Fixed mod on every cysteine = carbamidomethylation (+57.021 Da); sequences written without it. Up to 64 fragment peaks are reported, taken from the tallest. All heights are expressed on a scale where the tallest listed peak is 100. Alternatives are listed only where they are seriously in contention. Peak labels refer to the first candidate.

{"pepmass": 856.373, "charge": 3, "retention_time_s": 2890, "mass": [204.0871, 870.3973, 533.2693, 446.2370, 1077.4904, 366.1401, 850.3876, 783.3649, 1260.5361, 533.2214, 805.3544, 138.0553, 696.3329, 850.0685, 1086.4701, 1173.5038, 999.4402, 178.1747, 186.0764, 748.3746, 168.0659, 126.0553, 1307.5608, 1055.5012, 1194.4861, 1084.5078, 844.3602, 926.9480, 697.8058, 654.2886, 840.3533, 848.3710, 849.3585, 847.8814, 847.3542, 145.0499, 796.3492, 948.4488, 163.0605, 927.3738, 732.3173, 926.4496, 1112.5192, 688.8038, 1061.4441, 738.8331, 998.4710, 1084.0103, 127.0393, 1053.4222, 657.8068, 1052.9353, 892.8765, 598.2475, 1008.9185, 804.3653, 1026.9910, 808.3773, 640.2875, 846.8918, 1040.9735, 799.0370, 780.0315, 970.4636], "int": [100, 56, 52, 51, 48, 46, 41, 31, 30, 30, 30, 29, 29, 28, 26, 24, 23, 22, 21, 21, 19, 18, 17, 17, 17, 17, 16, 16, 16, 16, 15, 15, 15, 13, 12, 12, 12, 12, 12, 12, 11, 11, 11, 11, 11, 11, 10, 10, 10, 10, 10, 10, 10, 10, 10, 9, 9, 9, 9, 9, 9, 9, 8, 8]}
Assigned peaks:
446.24 → y4
533.27 → y5
696.33 → y6
783.36 → y7
870.40 → y8
999.44 → y9
1086.47 → y10
1173.50 → y11
1260.54 → y12
1194.49 → b12
1307.56 → b13
654.29 → b13++
697.81 → b14++
849.36 → b17++
892.88 → b18++
1061.44 → b21++
688.80 → b14-H2O++
732.32 → b15-H2O++
840.35 → b17-H2O++
1008.92 → b20-H2O++
1052.94 → b21-NH3++
Peptide candidates:
* SNMHFTSSSTGGLSSSQ(deam)SSYSPSSR, strong
PTMs: deamidation on Q17
Theoretical neutral mass: 2566.0878 Da
Explained intensity: 38%
Bonds covered: 10 of 24
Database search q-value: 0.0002
Order not shown by the fragments: S1-G12, P22-R25

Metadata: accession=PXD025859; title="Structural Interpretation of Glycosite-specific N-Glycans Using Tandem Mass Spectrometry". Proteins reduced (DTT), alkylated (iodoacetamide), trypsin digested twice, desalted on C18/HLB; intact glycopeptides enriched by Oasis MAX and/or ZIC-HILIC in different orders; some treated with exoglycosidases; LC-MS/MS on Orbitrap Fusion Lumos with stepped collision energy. The sample: organism: Mus musculus; material: brain; treatment: sialidase. The peptides come from proteins digested with trypsin. The instrument was Orbitrap Fusion Lumos, and the fragmentation method was HCD.